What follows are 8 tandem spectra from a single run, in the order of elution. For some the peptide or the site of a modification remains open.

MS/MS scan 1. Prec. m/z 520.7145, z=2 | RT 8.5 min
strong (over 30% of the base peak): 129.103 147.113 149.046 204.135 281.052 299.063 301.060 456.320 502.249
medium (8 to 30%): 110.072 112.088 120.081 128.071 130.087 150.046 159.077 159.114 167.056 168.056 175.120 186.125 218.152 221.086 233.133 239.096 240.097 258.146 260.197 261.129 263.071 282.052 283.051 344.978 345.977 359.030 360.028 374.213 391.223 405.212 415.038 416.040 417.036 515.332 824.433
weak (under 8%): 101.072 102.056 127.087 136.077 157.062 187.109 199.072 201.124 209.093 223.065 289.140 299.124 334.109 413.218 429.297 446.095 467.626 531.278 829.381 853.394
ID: M(ox)DAFM(ox)HEK [good]
Molecular formula: C43H65N11O15S2
Annotated peaks:
- y1-H2O, 129.103
- y1, 147.113
- y1-NH3, 130.087
- immonium H, 110.072
- y2-H2O, 258.146
- immonium F, 120.081
- b2, 263.071
- y3, 413.218
- b3, 334.109
- b2-CH4SO, 199.072
- immonium E, 102.056
- y7-CH4SO, 829.381

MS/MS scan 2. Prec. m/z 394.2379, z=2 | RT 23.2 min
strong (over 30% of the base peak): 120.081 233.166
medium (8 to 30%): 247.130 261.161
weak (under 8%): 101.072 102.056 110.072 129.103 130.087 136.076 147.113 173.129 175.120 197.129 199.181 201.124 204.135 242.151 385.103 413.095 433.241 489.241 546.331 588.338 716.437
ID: AGLLSQAK [good]
Molecular formula: C34H62N10O11
Annotated peaks:
- y1, 147.113
- y1-H2O, 129.103
- y5, 546.331
- y2-NH3, 201.124
- y4, 433.241
- y1-NH3, 130.087
- b3, 242.151
- a2, 101.072
- y7, 716.437

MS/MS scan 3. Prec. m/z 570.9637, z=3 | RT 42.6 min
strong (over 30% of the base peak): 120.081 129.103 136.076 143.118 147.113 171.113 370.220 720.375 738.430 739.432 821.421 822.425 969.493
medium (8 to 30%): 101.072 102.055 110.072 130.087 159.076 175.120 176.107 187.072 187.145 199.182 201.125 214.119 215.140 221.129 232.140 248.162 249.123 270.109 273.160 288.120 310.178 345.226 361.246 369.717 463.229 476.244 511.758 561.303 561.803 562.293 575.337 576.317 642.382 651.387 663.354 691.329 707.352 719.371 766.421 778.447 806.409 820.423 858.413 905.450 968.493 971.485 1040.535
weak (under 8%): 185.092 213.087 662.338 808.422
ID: VNLNHEVSNEDVLTK [good]
Molecular formula: C72H119N21O27
Annotated peaks:
- y1, 147.113
- y1-H2O, 129.103
- immonium H, 110.072
- b7, 806.409
- y1-NH3, 130.087
- y2, 248.162
- b2, 214.119
- y5, 575.337
- b3-NH3, 310.178
- immonium E, 102.055
- y3, 361.246
- b6, 707.352
- y8, 905.450

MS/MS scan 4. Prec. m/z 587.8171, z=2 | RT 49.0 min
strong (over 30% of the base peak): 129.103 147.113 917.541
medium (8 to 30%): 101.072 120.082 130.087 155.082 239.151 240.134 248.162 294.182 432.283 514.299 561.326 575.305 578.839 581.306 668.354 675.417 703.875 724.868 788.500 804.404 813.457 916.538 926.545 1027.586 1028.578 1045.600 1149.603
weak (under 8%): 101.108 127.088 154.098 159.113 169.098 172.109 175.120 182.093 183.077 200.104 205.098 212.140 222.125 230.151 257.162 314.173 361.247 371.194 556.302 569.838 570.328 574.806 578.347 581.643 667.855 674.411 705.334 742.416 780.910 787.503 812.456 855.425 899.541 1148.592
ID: VSAIVEQSWR [fair]
Annotated peaks:
- b3-H2O, 240.134
- y6, 804.404
- immonium Q, 101.072
- y5, 705.334
- a3, 230.151
- b2-H2O, 169.098
- y1, 175.120
- a2, 159.113

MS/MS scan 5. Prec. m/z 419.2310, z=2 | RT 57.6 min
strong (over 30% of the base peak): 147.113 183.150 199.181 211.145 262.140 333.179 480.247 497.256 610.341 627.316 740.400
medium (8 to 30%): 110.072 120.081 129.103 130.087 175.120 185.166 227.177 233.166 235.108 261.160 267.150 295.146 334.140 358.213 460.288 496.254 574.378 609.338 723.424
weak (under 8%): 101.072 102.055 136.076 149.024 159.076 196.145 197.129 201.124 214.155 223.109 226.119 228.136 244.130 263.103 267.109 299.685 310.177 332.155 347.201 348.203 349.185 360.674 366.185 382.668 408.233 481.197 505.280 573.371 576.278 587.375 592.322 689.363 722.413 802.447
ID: unassigned

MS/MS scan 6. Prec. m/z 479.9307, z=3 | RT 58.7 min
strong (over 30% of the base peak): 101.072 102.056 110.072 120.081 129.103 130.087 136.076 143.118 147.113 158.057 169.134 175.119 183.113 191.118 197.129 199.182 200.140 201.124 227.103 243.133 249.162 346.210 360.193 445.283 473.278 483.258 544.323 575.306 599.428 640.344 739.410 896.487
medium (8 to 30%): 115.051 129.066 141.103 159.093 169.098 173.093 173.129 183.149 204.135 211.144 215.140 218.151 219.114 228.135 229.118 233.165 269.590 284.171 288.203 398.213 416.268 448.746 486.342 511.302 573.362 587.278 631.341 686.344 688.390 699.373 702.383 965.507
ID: unknown

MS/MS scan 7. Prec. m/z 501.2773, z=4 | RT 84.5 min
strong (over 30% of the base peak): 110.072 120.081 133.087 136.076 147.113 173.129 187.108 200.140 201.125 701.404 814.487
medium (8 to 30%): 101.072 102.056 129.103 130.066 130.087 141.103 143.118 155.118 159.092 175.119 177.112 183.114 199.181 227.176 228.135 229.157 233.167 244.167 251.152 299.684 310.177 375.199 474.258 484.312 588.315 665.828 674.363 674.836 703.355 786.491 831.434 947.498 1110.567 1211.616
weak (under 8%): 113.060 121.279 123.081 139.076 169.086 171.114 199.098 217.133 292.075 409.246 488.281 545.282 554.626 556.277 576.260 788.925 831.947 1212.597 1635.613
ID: NILSILHTYSSLNHVYK [firm]
Molecular formula: C92H144N24O26
Annotated peaks:
- a2, 200.140
- immonium H, 110.072
- y1, 147.113
- immonium Y, 136.076
- y1-H2O, 129.103
- b2, 228.135
- y2, 310.177
- y11^2, 674.836
- y1-NH3, 130.087
- y10, 1211.616
- y14^2, 831.434
- y11-H2O^2, 665.828
- y8, 947.498
- y8^2, 474.258
- y9, 1110.567
- y3, 409.246
- y14^3, 554.626

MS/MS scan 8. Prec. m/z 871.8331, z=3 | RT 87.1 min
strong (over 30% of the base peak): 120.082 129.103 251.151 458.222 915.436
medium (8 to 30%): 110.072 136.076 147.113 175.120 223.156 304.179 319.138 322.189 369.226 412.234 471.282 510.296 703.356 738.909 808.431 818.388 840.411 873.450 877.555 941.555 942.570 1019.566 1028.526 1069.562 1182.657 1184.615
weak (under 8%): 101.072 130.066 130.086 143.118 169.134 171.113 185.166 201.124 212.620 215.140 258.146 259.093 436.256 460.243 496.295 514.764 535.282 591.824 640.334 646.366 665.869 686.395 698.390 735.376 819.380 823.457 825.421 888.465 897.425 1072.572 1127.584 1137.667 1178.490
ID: HLAPPGLHPVPGGVFPVPPAAVVLM(ox)K [good]
Molecular formula: C125H197N31O28S
Annotated peaks:
- immonium F, 120.082
- y1-H2O, 129.103
- b2, 251.151
- immonium H, 110.072
- y9, 941.555
- a2, 223.156
- y9^2, 471.282
- b3-H2O, 304.179
- y9-CH4SO, 877.555
- y1, 147.113
- b10^2, 510.296
- b15^2, 738.909
- b8^2, 412.234
- b3, 322.189
- b10, 1019.566
- y11, 1137.667
- b8, 823.457
- y1-NH3, 130.086
- b7, 686.395
- int PPAAV, 436.256

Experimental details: The biological material was derived from Homo sapiens. Sample details: strain: U-2 OS; material: cells. Proteins were proteolysed with trypsin. Mass spectrometer Q Exactive HF, fragmentation HCD.